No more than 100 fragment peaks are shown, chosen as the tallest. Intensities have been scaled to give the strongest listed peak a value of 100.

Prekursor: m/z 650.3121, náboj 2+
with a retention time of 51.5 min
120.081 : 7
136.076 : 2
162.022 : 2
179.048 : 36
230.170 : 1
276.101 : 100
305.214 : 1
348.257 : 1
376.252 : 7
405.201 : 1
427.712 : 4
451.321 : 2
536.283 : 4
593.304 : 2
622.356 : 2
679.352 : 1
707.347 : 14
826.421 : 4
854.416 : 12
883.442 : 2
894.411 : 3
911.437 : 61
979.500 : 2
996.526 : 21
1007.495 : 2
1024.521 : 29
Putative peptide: (tmtpro)-AC(cam)GNFGIPC(cam)
Confidence: very strong, 99%
Molecular formula: C49[13C]7H87N13[15N]2O16S2
Monoisotopic mass: 1298.6072 Da
Protein match: Bifunctional phosphoribosylaminoimidazole carboxylase/phosphoribosylaminoimidazole succinocarboxamide synthetase (Paics, Q9DCL9)
Cleavage: one end was not made by the enzyme
Residues whose order the peaks leave open: none
Peak identities: 120.081 [imm F]; 179.048 [y1]; 276.101 [y2]; 305.214 [tag ion]; 348.257 [a1]; 376.252 [b1]; 536.283 [b2]; 593.304 [b3]; 679.352 [a4]; 707.347 [b4]; 826.421 [a5]; 854.416 [b5]; 883.442 [a6]; 894.411 [b6-NH3]; 911.437 [b6]; 996.526 [a7]; 1007.495 [b7-NH3]; 1024.521 [b7]

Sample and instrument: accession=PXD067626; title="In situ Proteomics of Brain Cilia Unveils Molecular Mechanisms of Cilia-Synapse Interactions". The sample originates from Mus musculus. Peptides were produced with trypsin as the protease. Precursors were fragmented using HCD.